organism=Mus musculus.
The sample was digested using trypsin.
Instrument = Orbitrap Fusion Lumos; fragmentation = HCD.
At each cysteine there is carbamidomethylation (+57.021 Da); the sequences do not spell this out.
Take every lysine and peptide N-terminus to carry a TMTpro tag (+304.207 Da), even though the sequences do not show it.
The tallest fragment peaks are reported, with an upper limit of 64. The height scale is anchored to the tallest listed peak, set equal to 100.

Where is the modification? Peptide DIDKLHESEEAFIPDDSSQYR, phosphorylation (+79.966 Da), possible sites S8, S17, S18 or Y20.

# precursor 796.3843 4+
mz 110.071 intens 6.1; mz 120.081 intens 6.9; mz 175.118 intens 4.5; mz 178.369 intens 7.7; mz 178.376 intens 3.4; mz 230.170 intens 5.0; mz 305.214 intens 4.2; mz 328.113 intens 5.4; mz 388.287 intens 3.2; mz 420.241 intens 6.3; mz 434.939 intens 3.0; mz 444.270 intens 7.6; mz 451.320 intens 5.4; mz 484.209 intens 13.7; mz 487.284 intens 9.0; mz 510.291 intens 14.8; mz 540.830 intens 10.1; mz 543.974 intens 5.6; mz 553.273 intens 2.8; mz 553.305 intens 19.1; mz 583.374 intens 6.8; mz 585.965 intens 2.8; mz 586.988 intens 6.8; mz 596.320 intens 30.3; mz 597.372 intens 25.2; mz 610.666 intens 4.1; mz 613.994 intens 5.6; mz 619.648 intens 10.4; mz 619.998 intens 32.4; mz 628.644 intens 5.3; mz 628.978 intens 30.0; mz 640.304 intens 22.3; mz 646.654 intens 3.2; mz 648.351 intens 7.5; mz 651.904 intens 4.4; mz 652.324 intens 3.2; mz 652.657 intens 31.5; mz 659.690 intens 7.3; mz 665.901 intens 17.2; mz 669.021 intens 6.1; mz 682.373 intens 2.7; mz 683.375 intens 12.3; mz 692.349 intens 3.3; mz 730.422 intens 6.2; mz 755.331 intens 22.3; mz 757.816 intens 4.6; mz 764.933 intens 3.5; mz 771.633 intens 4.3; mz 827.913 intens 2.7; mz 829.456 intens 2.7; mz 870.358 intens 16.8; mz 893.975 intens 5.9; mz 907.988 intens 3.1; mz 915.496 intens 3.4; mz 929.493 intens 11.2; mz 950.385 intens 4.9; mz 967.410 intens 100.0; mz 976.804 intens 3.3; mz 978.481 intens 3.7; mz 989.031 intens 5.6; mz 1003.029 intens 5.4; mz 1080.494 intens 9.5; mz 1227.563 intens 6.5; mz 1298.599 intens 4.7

Result: site S8, DIDKLHES(+79.97)EEAFIPDDSSQYR. What is seen for b_10+++ at 628.978, b_11+++ at 652.657 and y_8 at 967.410 fits S8 and does not fit S17. Placement on S8 fits b_10+++ at 628.978, b_11+++ at 652.657 and y_8 at 967.410; placement on S18 does not. Compatible with b_10+++ at 628.978, b_11+++ at 652.657 and y_8 at 967.410: S8. Not compatible: Y20.

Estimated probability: 0.99
Labelled peaks: 110.071 Imm-H, 120.081 Imm-F, 175.118 y_1, 305.214 intact tag, 328.113 int(PDD), 420.241 b_1, 444.270 b_6+++, 484.209 y_8++, 487.284 b_7+++, 540.830 b_4++, 553.273 y_4, 585.965 b_9+++, 597.372 b_5++, 628.978 b_10+++, 640.304 y_5, 648.351 b_3, 652.657 b_11+++, 665.901 b_6++, 730.422 b_7++, 755.331 y_6, 764.933 b_8-H3PO4++, 829.456 b_9-H3PO4++, 870.358 y_7, 893.975 b_10-H3PO4++, 929.493 b_11-H3PO4++, 950.385 y_8-NH3, 967.410 y_8, 978.481 b_11++, 1003.029 b_12-H3PO4++, 1080.494 y_9, 1227.563 y_10, 1298.599 y_11